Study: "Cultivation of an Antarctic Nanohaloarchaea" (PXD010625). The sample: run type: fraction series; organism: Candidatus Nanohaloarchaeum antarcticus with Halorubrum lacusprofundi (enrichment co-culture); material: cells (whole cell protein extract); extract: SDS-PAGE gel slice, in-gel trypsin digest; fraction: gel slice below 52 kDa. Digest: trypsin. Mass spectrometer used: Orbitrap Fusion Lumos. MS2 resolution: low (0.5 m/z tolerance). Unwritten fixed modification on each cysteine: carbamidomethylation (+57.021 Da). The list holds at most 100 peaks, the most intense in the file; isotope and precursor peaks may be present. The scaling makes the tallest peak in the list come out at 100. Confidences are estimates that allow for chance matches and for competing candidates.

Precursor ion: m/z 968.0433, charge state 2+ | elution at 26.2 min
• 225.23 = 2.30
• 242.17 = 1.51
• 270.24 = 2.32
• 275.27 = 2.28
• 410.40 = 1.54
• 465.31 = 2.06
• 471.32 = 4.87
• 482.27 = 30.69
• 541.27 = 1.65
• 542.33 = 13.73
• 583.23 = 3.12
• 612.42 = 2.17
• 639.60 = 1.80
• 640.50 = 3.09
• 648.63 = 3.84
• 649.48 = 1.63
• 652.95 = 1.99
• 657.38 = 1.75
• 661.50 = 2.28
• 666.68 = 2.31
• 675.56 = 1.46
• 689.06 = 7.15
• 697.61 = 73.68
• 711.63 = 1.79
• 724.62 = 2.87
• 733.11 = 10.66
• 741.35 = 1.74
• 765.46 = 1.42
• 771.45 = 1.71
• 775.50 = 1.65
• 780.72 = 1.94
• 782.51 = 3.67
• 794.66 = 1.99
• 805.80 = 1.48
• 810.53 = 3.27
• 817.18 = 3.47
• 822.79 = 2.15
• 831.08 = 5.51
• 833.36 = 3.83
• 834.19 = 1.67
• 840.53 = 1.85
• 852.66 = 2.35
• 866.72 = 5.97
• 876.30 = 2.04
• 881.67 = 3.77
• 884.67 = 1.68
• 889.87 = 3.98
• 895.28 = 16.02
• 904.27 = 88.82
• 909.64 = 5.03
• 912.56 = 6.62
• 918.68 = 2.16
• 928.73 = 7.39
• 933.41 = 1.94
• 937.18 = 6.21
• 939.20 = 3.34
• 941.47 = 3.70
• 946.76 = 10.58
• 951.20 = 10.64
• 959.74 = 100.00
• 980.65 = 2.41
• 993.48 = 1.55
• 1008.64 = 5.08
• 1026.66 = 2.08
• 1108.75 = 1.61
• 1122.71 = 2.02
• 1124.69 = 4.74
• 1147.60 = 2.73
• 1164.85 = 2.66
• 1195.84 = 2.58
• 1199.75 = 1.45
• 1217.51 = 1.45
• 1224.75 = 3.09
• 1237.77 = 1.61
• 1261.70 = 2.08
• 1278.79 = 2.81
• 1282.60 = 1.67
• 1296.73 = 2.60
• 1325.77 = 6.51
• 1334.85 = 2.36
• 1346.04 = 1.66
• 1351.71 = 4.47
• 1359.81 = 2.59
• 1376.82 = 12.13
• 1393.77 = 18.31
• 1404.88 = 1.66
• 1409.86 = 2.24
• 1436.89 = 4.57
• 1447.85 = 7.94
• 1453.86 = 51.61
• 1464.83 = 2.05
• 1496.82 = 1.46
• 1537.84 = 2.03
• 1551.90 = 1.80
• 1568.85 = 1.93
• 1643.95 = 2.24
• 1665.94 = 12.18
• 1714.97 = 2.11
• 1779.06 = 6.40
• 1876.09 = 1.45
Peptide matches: {"RLPDTQVVVRNDAPVAGK": "firm, 99%"}
Chemical formula: C83H143N27O26
Theoretical neutral mass: 1934.0698 Da
Matched intensity: 44%
Backbone bonds with an ion: 12 of 17
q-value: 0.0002
Observed mass: 1934.072 Da
Residues whose order the peaks leave open: P3-D4, T5-Q6, V9-R10, P14-V15, A16-G17
Explained peaks: {"270.24": "b2", "275.27": "y3", "465.31": "b4-NH3", "471.32": "y5", "482.27": "b4", "542.33": "y6", "657.38": "y7", "697.61": "b12++", "733.11": "b13++", "771.45": "y8", "782.51": "a7", "810.53": "b7", "895.28": "b17++", "909.64": "b8", "980.65": "a9", "1026.66": "y10", "1164.85": "b10", "1224.75": "y12", "1261.70": "b11-NH3", "1278.79": "b11", "1334.85": "y13-H2O", "1376.82": "b12-NH3", "1393.77": "b12", "1447.85": "b13-NH3", "1453.86": "y14", "1464.83": "b13", "1643.95": "b15-NH3", "1665.94": "y16", "1714.97": "b16-NH3", "1779.06": "y17"}